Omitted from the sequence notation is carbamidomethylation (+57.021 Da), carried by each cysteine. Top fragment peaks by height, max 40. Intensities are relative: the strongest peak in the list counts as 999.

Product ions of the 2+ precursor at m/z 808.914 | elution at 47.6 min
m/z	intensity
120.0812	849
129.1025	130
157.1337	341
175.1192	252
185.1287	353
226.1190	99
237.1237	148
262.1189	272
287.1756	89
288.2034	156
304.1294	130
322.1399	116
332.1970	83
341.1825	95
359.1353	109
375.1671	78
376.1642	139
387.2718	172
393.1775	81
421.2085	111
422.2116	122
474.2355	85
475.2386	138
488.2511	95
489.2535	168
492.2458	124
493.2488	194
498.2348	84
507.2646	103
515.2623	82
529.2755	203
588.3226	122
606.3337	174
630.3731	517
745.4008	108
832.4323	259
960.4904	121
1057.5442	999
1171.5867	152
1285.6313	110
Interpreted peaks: y1 = 175.1192 | y2 = 288.2034 | y3 = 387.2718 | y5 = 630.3731 | y6 = 745.4008 | y7 = 832.4323 | y8 = 960.4904 | y9 = 1057.5442 | y9++ = 529.2755 | y10 = 1171.5867 | y11 = 1285.6313 | b2 = 185.1287 | b3 = 332.1970 | a2 = 157.1337 | PQ internal = 226.1190 | FN internal = 262.1189 | DGW internal = 359.1353 | FNN internal = 376.1642 | imm. F = 120.0812
Likeliest peptide: ALFNNPQSDGWVIR
Probability correct: 99%
Modifications: none | Calculated monoisotopic mass: 1615.8107 Da | Bond coverage: 11 of 13 | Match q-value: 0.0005 | Observed mass: 1615.813 Da | Specificity: one end was not made by the enzyme

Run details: The specimen is from Macrostomum lignano. The study identifies the proteins behind temporary adhesion in the flatworm Macrostomum lignano. Adhesive footprints from intact and tail-amputated worms, deglycosylated tail tissue, and lectin PNA pull-downs with blocked-lectin controls were analysed by LC-MS/MS after digestion with different proteases. The sample: strain: DV1; material: tail tissue; extract: deglycosylated. Digest: Lys-N. Instrument = Q Exactive; fragmentation = HCD.